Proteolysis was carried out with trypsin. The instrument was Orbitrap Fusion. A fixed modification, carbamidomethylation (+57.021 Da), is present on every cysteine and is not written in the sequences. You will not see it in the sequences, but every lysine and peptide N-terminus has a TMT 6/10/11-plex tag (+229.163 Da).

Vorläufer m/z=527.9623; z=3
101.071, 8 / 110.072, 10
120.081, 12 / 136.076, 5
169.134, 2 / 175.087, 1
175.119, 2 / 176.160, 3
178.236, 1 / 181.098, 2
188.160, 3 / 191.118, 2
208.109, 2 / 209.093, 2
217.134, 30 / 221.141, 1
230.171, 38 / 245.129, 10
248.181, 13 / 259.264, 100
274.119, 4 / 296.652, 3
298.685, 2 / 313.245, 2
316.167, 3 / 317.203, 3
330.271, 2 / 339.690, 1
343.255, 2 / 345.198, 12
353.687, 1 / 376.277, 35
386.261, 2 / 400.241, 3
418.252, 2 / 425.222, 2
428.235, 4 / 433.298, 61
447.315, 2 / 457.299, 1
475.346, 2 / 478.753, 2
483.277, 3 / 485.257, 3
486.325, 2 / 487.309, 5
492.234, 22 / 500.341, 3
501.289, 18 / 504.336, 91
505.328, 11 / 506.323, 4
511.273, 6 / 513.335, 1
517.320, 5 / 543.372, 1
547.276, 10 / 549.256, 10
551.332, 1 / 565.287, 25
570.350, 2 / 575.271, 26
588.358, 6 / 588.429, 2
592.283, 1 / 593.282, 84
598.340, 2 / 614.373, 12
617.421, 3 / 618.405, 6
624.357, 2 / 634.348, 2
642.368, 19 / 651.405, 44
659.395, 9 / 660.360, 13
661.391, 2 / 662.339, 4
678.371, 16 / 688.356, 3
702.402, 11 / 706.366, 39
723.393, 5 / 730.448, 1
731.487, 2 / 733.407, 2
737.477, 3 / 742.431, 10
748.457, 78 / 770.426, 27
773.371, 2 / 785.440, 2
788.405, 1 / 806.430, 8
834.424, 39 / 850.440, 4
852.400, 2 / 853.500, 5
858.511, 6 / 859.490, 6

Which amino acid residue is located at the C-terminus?
The residue is lysine (K).

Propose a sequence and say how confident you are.
DM[Oxidation]TLQPFAGK [very strong, 99%]

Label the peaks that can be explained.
[(504.34, "y_3"), (593.28, "b_3"), (748.46, "y_5"), (433.30, "y_2"), (651.41, "y_4"), (706.37, "b_4"), (834.42, "b_5"), (230.17, "cleaved tag"), (376.28, "y_1"), (217.13, "internal-PF-28"), (770.43, "b_5-64"), (575.27, "b_3-18"), (565.29, "a_3"), (492.23, "b_2"), (642.37, "b_4-64"), (678.37, "a_4"), (120.08, "F immonium"), (345.20, "b_1"), (245.13, "internal-PF"), (806.43, "a_5"), (101.07, "Q immonium"), (859.49, "y_6-17"), (487.31, "y_3-17"), (428.24, "b_2-64"), (688.36, "b_4-18"), (316.17, "internal-PFA"), (317.20, "a_1"), (486.33, "y_3-18")]